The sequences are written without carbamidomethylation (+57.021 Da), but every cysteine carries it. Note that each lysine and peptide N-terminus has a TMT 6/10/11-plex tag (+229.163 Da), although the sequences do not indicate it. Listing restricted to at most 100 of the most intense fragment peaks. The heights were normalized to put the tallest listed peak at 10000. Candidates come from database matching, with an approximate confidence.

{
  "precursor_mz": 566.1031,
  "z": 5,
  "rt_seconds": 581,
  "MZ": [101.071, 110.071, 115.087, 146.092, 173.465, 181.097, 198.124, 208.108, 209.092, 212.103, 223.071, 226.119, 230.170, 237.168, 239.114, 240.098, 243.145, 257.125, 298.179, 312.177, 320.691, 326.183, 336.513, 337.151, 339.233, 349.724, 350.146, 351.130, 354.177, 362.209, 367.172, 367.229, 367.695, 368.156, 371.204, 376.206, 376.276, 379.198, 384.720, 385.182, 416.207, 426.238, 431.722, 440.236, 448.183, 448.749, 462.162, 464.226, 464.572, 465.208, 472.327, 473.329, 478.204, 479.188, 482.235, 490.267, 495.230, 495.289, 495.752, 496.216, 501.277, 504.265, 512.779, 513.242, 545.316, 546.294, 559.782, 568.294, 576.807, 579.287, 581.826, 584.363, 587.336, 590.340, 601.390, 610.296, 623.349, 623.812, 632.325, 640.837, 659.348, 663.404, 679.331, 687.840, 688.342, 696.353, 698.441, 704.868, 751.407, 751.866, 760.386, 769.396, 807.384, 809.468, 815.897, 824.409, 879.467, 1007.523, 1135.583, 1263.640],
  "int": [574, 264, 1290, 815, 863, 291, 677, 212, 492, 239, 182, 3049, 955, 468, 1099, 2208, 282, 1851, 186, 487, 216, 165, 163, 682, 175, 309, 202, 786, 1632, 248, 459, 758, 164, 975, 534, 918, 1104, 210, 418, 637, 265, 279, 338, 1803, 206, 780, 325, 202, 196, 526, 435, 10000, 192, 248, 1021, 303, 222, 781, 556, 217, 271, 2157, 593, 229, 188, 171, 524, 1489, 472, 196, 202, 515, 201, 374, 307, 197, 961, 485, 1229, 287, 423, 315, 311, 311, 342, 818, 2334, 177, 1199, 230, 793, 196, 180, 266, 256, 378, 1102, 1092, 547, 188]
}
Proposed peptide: HQQQQQQQQQQPQQQPQPK 0.99
Mods: only the fixed ones; Precursor mass error: +3.7 ppm; Intensity explained: 69%; Bonds covered: 15 of 18; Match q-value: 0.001; From protein: PHD-type domain-containing protein (CTHT_0034950, G0S6H6)
What each peak is: 101.071: Imm-Q | 110.071: Imm-H | 198.124: internal-QP-CO | 226.119: internal-QP | 230.170: tag ion | 237.168: y2++ | 257.125: internal-QQ | 312.177: b3++ | 339.233: a1+ | 349.724: y4++ | 354.177: internal-QQP | 367.229: b1+ | 367.695: b4-NH3++ | 376.206: b4++ | 376.276: y1+ | 385.182: internal-QQQ | 431.722: b5-NH3++ | 440.236: b5++ | 473.329: y2+ | 482.235: internal-QQQP | 495.289: b2+ | 495.752: b6-NH3++ | 504.265: b6++ | 513.242: internal-QQQQ | 559.782: b7-NH3++ | 568.294: b7++ | 579.287: internal-PQQQP | 581.826: y8-NH3++ | 584.363: y3-NH3+ | 590.340: y8++ | 601.390: y3+ | 623.349: b3+ | 623.812: b8-NH3++ | 632.325: b8++ | 687.840: b9-NH3++ | 688.342: b9-NH3++ 13C | 696.353: b9++ | 698.441: y4+ | 751.407: b4+ | 751.866: b10-NH3++ | 760.386: b10++ | 809.468: y5-NH3+ | 815.897: b11-NH3++ | 824.409: b11++ | 879.467: b5+ | 1007.523: b6+ | 1135.583: b7+ | 1263.640: b8+

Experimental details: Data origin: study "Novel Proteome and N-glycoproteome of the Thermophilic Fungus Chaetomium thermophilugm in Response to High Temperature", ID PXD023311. The sample analysed here came from Thermochaetoides thermophila. Experimental condition: strain: CGMCC 3.17990; material: mycelium; medium: CCM medium; time: 3 days growth; temperature: 30, 50 and 55 °C mixed in one TMT set; fraction: 3. Enzyme: trypsin. Which instrument and fragmentation? Q Exactive Plus and HCD.